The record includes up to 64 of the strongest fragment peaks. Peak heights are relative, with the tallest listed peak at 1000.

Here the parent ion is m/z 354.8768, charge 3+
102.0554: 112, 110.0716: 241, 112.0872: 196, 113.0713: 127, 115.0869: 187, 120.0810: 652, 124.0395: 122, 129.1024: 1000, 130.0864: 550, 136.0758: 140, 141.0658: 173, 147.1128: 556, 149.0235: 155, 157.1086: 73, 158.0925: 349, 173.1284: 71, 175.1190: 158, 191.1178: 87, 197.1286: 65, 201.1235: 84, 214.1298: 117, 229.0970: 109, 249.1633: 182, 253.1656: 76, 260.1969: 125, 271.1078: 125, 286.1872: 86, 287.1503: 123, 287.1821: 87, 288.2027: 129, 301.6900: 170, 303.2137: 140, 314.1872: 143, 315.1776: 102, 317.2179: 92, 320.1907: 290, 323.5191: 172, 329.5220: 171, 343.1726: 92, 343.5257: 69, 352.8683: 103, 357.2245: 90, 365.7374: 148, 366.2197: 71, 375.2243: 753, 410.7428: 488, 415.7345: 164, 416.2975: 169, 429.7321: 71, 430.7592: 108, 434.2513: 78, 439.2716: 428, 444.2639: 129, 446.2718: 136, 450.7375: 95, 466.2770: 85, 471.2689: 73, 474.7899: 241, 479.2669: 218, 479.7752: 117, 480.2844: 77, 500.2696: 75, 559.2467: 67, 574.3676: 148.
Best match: NAFRGTIRK
Chance of being right: 0.99
PTMs: none | Elemental formula: C46H79N17O12 | Explained intensity: 43% | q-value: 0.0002 | Organism: Mus musculus | Order taken from the database: G5-T6
Fragment assignments: y1 147.1128 | y2 303.2137 | y3 416.2975 | y5 574.3676 | y6(2+) 365.7374 | y7(2+) 439.2716 | y8(2+) 474.7899 | y1-H2O 129.1024 | y1-NH3 130.0864 | y2-NH3 286.1872 | y6-NH3(2+) 357.2245 | y7-NH3(2+) 430.7592 | y8-NH3(2+) 466.2770 | a2 158.0925 | int. RGT 315.1776 | imm R-NH3 112.0872 | imm F 120.0810

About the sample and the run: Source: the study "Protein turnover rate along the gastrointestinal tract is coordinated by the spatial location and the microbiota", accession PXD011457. The analysed material came from Mus musculus. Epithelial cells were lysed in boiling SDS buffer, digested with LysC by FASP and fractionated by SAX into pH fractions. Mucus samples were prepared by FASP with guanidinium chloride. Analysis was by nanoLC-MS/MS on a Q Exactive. The sample: fraction: SAX fraction pH 11. Fragmented using HCD.